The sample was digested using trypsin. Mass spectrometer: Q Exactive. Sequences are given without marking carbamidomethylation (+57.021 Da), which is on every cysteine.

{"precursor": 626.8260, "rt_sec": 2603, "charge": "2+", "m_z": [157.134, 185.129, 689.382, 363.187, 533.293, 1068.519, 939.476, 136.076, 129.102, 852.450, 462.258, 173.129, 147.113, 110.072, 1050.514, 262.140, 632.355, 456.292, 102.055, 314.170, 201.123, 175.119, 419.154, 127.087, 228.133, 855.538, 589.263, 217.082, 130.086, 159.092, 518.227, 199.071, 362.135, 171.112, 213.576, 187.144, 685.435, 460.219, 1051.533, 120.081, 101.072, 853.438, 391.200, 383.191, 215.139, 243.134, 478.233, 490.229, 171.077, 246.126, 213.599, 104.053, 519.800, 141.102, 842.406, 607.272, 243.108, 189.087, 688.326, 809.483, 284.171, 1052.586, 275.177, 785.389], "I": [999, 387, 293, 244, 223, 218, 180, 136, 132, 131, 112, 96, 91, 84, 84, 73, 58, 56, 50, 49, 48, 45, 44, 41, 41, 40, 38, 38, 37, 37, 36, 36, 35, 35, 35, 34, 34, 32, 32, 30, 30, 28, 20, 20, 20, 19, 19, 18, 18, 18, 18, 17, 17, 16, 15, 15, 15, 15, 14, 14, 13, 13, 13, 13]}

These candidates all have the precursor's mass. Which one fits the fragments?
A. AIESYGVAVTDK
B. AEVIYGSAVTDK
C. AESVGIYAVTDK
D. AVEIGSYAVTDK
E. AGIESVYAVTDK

AIESYGVAVTDK, option A. b and y ion matches: 12 for A, 5 for B, 5 for C, 6 for D and 5 for E.

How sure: 99%
Peaks accounted for:
y1	147.113
y2	262.140
y3	363.187
y4	462.258
y5	533.293
y6	632.355
y7	689.382
y8	852.450
y9	939.476
y10	1068.519
b2	185.129
b3	314.170
y1-H2O	129.102
y1-NH3	130.086
y10-H2O	1050.514
b4-H2O	383.191
a2	157.134
internal-VA	171.112
internal-VT-CO	173.129
internal-ES-CO	189.087
internal-ES-H2O	199.071
internal-VT	201.123
internal-IE-CO	215.139
internal-ES	217.082
internal-GVA	228.133
internal-IE	243.134
internal-YGVA	391.200
imm E	102.055
imm Y	136.076